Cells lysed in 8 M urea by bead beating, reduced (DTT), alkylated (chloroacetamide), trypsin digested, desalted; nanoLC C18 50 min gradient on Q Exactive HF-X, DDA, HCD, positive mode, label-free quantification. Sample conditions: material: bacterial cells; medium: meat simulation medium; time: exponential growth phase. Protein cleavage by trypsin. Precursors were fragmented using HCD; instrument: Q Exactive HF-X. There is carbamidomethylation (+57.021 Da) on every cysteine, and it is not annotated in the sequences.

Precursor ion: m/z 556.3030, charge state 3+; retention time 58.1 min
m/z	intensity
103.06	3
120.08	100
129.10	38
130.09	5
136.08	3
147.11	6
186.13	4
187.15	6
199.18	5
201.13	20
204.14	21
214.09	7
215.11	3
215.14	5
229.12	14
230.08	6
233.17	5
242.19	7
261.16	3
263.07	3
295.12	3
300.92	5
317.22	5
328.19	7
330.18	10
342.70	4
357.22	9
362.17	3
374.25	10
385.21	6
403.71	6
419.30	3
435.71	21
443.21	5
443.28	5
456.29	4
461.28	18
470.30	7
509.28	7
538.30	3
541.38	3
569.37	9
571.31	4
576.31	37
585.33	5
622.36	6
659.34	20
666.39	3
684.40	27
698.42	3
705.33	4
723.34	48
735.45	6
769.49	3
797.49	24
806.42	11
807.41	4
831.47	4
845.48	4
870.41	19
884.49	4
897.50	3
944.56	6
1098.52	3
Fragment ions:
147.11	y1 +K
204.14	y2 +G
317.22	y3 +L
374.25	y4 +G
461.28	y5 +S
576.31	y6 +D
723.34	y7 +M[Oxidation]
362.17	y7^2
870.41	y8 +F
435.71	y8^2
1098.52	y10 +DL
242.19	b2 +LK
357.22	b3 +D
470.30	b4 +I
569.37	b5 +V
684.40	b6 +D
342.70	b6^2
797.49	b7 +L
944.56	b8 +F
129.10	y1-H2O
130.09	y1-NH3
186.13	y2-H2O
659.34	y7-CH4SO
705.33	y7-H2O
330.18	y7-CH4SO^2
806.42	y8-CH4SO
403.71	y8-CH4SO^2
666.39	b6-H2O
541.38	a5
769.49	a7
201.13	internal DI-CO
215.11	internal VD
229.12	internal DI
233.17	internal LF-CO
261.16	internal LF
263.07	internal M[Oxidation]D
295.12	internal FM[Oxidation]
328.19	internal DIV
456.29	internal KDIV
120.08	imm(F)
Possible peptides:
1. LKDIVDLFM[Oxidation]DSGLGK, 0.99
Formula: C74H123N17O24S | Precursor error: +13.4 ppm | Matched intensity: 83% | Order not fixed by the main ion series: L1-K2